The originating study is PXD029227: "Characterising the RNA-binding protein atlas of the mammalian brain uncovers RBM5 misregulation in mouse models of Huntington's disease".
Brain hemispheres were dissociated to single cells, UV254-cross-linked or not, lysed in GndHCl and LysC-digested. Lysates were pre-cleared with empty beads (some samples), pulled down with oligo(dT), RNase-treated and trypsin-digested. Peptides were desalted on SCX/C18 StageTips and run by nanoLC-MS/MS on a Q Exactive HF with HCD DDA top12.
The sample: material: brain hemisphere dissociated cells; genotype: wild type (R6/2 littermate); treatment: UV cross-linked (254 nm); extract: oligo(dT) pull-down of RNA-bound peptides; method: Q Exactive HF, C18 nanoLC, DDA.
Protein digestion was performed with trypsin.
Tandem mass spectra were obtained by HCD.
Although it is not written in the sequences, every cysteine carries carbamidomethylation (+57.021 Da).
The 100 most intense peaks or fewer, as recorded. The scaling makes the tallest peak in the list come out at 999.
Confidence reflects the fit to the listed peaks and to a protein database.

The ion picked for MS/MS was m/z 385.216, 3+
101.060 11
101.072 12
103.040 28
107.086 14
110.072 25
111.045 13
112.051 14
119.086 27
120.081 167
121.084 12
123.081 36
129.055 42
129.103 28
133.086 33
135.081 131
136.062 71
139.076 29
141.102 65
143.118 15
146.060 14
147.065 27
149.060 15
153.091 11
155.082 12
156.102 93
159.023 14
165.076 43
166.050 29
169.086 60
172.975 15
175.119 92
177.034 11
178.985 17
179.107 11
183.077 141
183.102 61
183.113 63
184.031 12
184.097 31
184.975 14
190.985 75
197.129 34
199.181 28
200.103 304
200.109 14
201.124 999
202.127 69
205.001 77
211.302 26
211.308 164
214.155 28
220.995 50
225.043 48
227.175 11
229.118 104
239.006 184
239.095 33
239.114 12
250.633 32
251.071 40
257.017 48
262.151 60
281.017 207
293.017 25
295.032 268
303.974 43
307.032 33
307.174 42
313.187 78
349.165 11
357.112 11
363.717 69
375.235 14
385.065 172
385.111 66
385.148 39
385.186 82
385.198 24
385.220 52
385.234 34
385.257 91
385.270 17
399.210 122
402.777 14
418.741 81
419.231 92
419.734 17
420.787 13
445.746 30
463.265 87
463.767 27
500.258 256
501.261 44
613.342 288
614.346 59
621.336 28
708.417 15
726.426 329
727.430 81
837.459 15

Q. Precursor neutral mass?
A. 1152.626 Da, the result of (m/z minus 1.00728) times 3.

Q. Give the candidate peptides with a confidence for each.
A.
1) DIAQLLTHSR [very high]

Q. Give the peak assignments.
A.
| m/z | ion |
|---|---|
| 175.12 | y1 |
| 262.15 | y2 |
| 399.21 | y3 |
| 200.11 | y3++ |
| 500.26 | y4 |
| 250.63 | y4++ |
| 613.34 | y5 |
| 307.17 | y5++ |
| 726.43 | y6 |
| 363.72 | y6++ |
| 463.27 | y8++ |
| 229.12 | b2 |
| 708.42 | y6-H2O |
| 837.46 | y7-NH3 |
| 418.74 | y7-H2O++ |
| 419.23 | y7-NH3++ |
| 201.12 | a2 |
| 199.18 | internal LL-CO |
| 200.10 | internal AQ |
| 227.18 | internal LL |
| 239.11 | internal TH |
| 313.19 | internal IAQ |
| 101.07 | immonium Q |
| 110.07 | immonium H |
| 202.13 | a2 13C |
| 419.73 | y7-NH3++ 13C |
| 463.77 | y8++ 13C |
| 501.26 | y4 13C |
| 614.35 | y5 13C |
| 727.43 | y6 13C |

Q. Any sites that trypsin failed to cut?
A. Missed cleavages: none.

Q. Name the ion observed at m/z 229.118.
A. m/z 229.118 represents b2, namely the first 2 residues (DI), charge 1+.

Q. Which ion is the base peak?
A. At m/z 201.124: a2, corresponding to the first 2 residues (DI), charge 1+, minus CO.